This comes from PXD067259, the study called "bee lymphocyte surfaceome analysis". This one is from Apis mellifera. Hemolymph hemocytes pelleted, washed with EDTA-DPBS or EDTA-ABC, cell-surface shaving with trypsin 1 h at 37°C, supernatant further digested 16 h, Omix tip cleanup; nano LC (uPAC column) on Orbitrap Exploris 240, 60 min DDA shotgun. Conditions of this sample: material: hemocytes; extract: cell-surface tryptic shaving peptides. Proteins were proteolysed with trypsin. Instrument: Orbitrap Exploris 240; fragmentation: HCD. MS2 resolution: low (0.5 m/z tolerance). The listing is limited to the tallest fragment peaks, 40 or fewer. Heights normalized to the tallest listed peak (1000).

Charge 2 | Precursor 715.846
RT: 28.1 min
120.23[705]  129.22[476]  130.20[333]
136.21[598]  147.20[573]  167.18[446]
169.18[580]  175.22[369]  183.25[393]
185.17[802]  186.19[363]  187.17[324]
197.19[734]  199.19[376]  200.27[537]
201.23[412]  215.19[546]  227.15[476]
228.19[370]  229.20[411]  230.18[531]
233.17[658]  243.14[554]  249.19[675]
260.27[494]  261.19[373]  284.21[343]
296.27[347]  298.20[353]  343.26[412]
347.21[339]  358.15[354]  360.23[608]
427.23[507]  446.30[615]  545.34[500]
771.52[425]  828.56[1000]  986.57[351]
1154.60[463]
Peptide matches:
1) EMDNLGPEVGELK: very high, 99%
Formula: C60H99N15O23S
Cleavages seen: 6 of 12
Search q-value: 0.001
Neutral mass: 1429.677 Da
Order taken from the database: E1-L5, P7-E8, G10-E11
Labelled peaks:
- y(8), 828.56
- a(2), 233.17
- y(4), 446.30
- y(1), 147.20
- b(2)-H2O, 243.14
- y(5), 545.34
- y(2), 260.27
- y(1)-H2O, 129.22
- y(7), 771.52
- b(3)-H2O, 358.15